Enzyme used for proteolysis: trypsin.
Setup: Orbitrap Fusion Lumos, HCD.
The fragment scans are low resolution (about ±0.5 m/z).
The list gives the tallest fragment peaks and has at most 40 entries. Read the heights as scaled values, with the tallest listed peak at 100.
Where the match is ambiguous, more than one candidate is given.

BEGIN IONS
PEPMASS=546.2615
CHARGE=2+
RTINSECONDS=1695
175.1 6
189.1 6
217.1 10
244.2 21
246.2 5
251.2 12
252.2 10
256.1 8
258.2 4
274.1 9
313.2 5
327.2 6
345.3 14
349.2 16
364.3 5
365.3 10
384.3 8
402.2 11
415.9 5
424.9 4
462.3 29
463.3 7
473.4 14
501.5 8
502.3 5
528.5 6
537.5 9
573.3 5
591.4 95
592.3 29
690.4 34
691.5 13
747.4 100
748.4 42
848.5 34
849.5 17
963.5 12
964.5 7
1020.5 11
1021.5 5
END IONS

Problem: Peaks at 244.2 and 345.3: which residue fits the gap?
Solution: Subtraction gives 101.1, which matches the residue mass of threonine (T) (101.0).

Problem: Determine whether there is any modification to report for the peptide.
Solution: No, none to report.

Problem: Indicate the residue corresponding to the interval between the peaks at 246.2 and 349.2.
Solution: That is a gap of 103.0, so it matches cysteine (C) (residue mass 103.0).

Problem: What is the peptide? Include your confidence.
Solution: AGDTGVEICAR
How sure: 99%

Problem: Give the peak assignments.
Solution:
y7: 747.4
y5: 591.4
y7 M+1: 748.4
y6: 690.4
y8: 848.5
y4: 462.3
y5 M+1: 592.3
b3: 244.2
y8 M+1: 849.5
y3: 349.2
b4: 345.3
y6 M+1: 691.5
y9: 963.5
y10: 1020.5
b5: 402.2
y7-18(2+): 365.3
precursor-18(2+): 537.5
b5-18: 384.3
y9 M+1: 964.5
y4 M+1: 463.3
y1: 175.1
b4-18: 327.2
y5-18: 573.3
y8-18(2+): 415.9
y10 M+1: 1021.5
y2: 246.2
y8(2+): 424.9

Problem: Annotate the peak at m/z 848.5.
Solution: m/z 848.5 corresponds to y8, i.e. the last 8 residues (TGVEICAR), charge 1+.

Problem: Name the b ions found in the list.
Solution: b3, b4 and b5.

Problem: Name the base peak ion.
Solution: You are looking at y7 at m/z 747.4, which corresponds to the last 7 residues (GVEICAR), charge 1+.

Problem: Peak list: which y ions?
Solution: y1, y2, y3, y4, y5, y6, y7, y8, y9 and y10.